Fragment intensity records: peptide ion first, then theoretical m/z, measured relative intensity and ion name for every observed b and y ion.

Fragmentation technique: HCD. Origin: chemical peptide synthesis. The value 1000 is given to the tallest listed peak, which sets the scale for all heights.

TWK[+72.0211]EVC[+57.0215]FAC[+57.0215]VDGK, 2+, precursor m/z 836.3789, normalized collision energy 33
147.113  369 y1,
204.134  685 y2,
288.134  1000 b2,
319.161  977 y3,
398.687  91 y7^2,
418.230  527 y4,
488.250  962 b3,
617.293  254 b4,
716.361  131 b5

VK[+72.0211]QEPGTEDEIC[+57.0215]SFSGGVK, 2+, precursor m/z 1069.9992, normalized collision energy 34
147.113  246 y1,
300.192  1000 b2,
428.250  211 b3,
447.256  222 y5,
557.293  225 b4,
1020.465  687 y18^2

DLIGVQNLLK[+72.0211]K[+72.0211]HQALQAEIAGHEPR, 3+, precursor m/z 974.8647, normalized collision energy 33
175.119  131 y1,
229.118  708 b2,
272.172  552 y2,
333.670  17 y6^2,
342.202  185 b3,
399.224  400 b4,
401.214  94 y3,
490.251  15 y9^2,
498.292  98 b5,
538.273  70 y4,
595.295  301 y5,
626.351  24 b6,
666.332  328 y6,
740.394  20 b7,
778.900  158 y14^2,
779.416  354 y7,
853.478  56 b8,
878.958  183 y15^2,
908.458  239 y8,
979.016  219 y16^2,
979.496  551 y9,
1035.558  298 y17^2,
1092.100  111 y18^2,
1107.554  303 y10,
1149.122  257 y19^2,
1213.151  232 y20^2,
1220.638  236 y11,
1262.685  50 y21^2,
1291.196  415 y22^2,
1291.675  1000 y12,
1347.738  89 y23^2,
1419.734  222 y13,
1556.793  272 y14,
1702.949  23 b14,
1756.909  86 y15,
1957.025  41 y16

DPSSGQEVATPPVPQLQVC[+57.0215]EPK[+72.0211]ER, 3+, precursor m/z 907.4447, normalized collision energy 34
175.119  1000 y1,
213.087  68 b2,
300.119  77 b3,
304.162  70 y2,
504.278  90 y3,
601.330  752 y4,
701.274  244 b7,
730.373  202 y5,
800.342  308 b8,
871.379  264 b9,
972.427  698 b10,
1075.052  260 y18^2,
1265.601  171 b13

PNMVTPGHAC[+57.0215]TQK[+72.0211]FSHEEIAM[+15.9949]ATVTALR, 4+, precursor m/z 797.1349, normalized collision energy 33
175.119  189 y1,
212.103  1000 b2,
288.203  64 y2,
343.143  400 b3,
359.240  76 y3,
417.700  63 b8^2,
442.212  131 b4,
460.288  275 y4,
543.260  45 b5,
559.356  203 y5,
660.404  270 y6,
697.334  34 b7,
729.375  65 y13^2,
731.441  345 y7,
746.342  59 b19^3,
834.393  46 b8,
846.425  51 y15^2,
849.409  45 y22^3,
878.476  172 y8,
905.430  103 b9,
949.514  200 y9,
1062.598  113 y10,
1191.640  120 y11,
1273.610  33 y22^2,
1320.683  114 y12

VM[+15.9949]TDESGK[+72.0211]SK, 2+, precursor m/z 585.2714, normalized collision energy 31
147.113  57 y1,
234.145  97 y2,
247.111  186 b2,
348.159  50 b3,
434.261  52 y3,
463.186  27 b4,
491.282  85 y4,
535.737  91 y9^2,
578.314  141 y5,
707.357  198 y6,
822.384  251 y7,
923.432  1000 y8,
1070.467  105 y9

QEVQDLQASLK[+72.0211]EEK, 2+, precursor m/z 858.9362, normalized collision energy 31
147.113  872 y1,
258.108  926 b2,
276.155  148 y2,
357.177  648 b3,
405.198  205 y3,
485.235  196 b4,
600.262  26 b5,
605.314  74 y4,
713.346  51 b6,
718.398  98 y5,
730.386  71 y12^2,
794.907  207 y13^2,
805.430  344 y6,
876.467  300 y7,
999.474  163 b9,
1004.526  1000 y8,
1117.610  410 y9,
1232.637  81 y10,
1360.695  323 y11,
1459.764  213 y12

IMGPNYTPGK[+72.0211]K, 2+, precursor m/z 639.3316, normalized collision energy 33
147.113  165 y1,
245.132  112 b2,
302.153  49 b3,
347.229  61 y2,
404.250  83 y3,
488.759  285 y8^2,
501.303  1000 y4,
517.269  118 y9^2,
582.790  47 y10^2,
602.351  354 y5,
765.414  207 y6,
879.457  189 y7,
976.510  149 y8,
1033.531  596 y9,
1164.572  121 y10

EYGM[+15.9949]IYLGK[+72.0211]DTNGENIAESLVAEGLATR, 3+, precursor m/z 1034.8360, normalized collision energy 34
175.119  1000 y1,
350.135  651 b3,
517.309  514 y5,
646.352  520 y6,
717.389  705 y7,
816.457  765 y8,
980.485  315 y19^2,
1016.573  528 y10,
1145.616  540 y11,
1216.653  832 y12

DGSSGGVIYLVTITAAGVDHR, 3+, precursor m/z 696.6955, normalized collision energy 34
173.056  299 b2,
175.119  169 y1,
260.088  172 b3,
292.151  15 y5^2,
312.178  1000 y2,
327.670  28 y6^2,
347.120  16 b4,
363.188  18 y7^2,
404.141  12 b5,
413.712  38 y8^2,
427.205  50 y3,
461.163  28 b6,
470.254  28 y9^2,
520.778  30 y10^2,
526.273  37 y4,
560.231  44 b7,
570.312  37 y11^2,
583.295  312 y5,
626.854  14 y12^2,
654.332  358 y6,
673.315  48 b8,
708.386  46 y13^2,
725.369  394 y7,
764.928  17 y14^2,
826.417  903 y8,
836.378  57 b9,
939.501  339 y9,
949.463  48 b10,
1040.548  755 y10,
1139.617  406 y11,
1252.701  201 y12,
1415.764  146 y13,
1528.848  18 y14

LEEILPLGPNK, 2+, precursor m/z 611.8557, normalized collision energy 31
147.113  528 y1,
243.134  760 b2,
261.156  77 y2,
264.661  5 y5^2,
313.187  140 y6^2,
358.208  188 y3,
372.177  391 b3,
415.230  334 y4,
485.261  219 b4,
528.314  104 y5,
598.345  28 b5,
625.367  1000 y6,
738.451  419 y7,
851.535  136 y8,
962.556  8 b9,
980.578  381 y9,
1076.599  27 b10,
1109.620  149 y10

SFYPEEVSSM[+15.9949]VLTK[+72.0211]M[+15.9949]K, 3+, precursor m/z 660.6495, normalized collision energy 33
147.113  204 y1,
235.108  1000 b2,
294.148  473 y2,
298.160  36 y4^2,
354.702  48 y5^2,
398.171  136 b3,
477.754  74 y7^2,
494.264  419 y3,
495.224  23 b4,
595.312  990 y4,
614.320  26 y10^2,
708.396  978 y5,
753.309  159 b6,
791.889  155 y13^2,
807.464  545 y6,
852.377  96 b7,
873.420  46 y14^2,
954.500  101 y7,
1041.532  161 y8,
1128.564  316 y9,
1173.477  50 b10,
1227.632  100 y10,
1356.675  91 y11,
1485.718  43 y12